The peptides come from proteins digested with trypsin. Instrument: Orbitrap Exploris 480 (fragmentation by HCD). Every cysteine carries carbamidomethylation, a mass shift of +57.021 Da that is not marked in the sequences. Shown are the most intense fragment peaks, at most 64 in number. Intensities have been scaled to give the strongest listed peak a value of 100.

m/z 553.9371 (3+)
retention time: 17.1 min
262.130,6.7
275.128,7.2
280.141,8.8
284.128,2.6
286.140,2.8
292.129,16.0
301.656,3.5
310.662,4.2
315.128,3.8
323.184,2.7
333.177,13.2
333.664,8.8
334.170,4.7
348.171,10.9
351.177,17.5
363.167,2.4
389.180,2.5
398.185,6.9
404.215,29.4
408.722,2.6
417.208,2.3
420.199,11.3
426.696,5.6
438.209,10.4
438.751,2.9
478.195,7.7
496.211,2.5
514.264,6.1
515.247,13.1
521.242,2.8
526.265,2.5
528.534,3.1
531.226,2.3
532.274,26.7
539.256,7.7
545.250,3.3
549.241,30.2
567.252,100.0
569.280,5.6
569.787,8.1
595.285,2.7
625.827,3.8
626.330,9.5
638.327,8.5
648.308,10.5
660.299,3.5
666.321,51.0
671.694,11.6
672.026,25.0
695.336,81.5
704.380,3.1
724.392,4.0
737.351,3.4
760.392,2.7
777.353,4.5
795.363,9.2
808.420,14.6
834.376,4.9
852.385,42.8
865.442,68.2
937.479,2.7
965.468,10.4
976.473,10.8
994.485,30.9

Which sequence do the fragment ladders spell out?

For precursor m/z 553.9371 and charge 3+: neutral mass 1658.789 Da.

y ions in order from the C-terminus, measured from water plus a proton (19.018):
y? 333.177: +314.159 = a gap that could be K + W
y? 404.215: +71.038 = A
y? 532.274: +128.059 = Q
y? 695.336: +163.062 = Y
y? 808.420: +113.084 = L/I
y? 865.442: +57.022 = G
y? 994.485: +129.043 = E
MH+ exceeds the last y ion by 665.31, corresponding to an open gap

b ions, from the N-terminus, starting at a proton (1.007):
b? 280.141: +279.134 = an open gap
b? 351.177: +71.036 = A
b? 438.209: +87.032 = S
b? 567.252: +129.043 = E
b? 666.321: +99.069 = V
b? 795.363: +129.042 = E
b? 852.385: +57.022 = G
b? 965.468: +113.083 = L/I

Reading, N- to C-terminus: {279.134}ASEVEGLYQA{314.159} (unresolved stretches are given as masses). Each L may be isoleucine.

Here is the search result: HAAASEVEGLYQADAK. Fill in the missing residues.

279.134 Da is HAA, whose residues add up to 279.133.
314.159 Da is DAK, whose residues add up to 314.159.
Total: 1658.790 Da calculated, 1658.789 Da from the precursor.

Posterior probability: 0.99
Fragment assignments:
* 333.177 = y3 +DAK
* 404.215 = y4 +A
* 532.274 = y5 +Q
* 695.336 = y6 +Y
* 348.171 = y6++
* 808.420 = y7 +L
* 865.442 = y8 +G
* 994.485 = y9 +E
* 280.141 = b3 +HAA
* 351.177 = b4 +A
* 438.209 = b5 +S
* 567.252 = b6 +E
* 284.128 = b6++
* 666.321 = b7 +V
* 333.664 = b7++
* 795.363 = b8 +E
* 398.185 = b8++
* 852.385 = b9 +G
* 426.696 = b9++
* 965.468 = b10 +L
* 514.264 = y5-H2O
* 515.247 = y5-NH3
* 976.473 = y9-H2O
* 262.130 = b3-H2O
* 420.199 = b5-H2O
* 549.241 = b6-H2O
* 275.128 = b6-H2O++
* 648.308 = b7-H2O
* 777.353 = b8-H2O
* 389.180 = b8-H2O++
* 834.376 = b9-H2O
* 323.184 = a4
* 539.256 = a6
* 638.327 = a7
* 937.479 = a10
* 286.140 = int. VEG
* 292.129 = int. YQ
* 315.128 = int. QAD
* 363.167 = int. YQA
* 478.195 = int. YQAD